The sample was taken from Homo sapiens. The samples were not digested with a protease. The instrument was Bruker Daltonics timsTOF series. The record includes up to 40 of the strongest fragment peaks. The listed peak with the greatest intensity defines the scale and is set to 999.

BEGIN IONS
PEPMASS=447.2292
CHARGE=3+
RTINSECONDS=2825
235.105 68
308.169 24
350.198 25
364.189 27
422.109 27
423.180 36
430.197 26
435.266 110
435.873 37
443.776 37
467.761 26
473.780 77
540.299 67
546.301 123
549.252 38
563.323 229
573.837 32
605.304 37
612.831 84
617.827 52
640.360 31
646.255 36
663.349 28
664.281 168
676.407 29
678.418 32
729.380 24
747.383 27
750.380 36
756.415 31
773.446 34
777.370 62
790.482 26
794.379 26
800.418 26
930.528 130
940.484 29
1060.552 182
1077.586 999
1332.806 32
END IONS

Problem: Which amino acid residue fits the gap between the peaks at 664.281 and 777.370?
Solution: The gap comes to 113.089. The residue that fits is leucine or isoleucine (L/I), residue mass 113.084.

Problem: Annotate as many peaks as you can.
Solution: [(1077.586, "y8"), (563.323, "y4"), (1060.552, "y8-NH3"), (664.281, "b5"), (546.301, "y4-NH3"), (435.266, "y3"), (612.831, "y9^2+"), (473.780, "y7^2+"), (235.105, "a2"), (777.370, "b6"), (549.252, "int. FMRN"), (676.407, "y5")]

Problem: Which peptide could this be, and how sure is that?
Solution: DFMRNLQLRF (99%)

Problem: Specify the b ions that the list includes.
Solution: b5 and b6.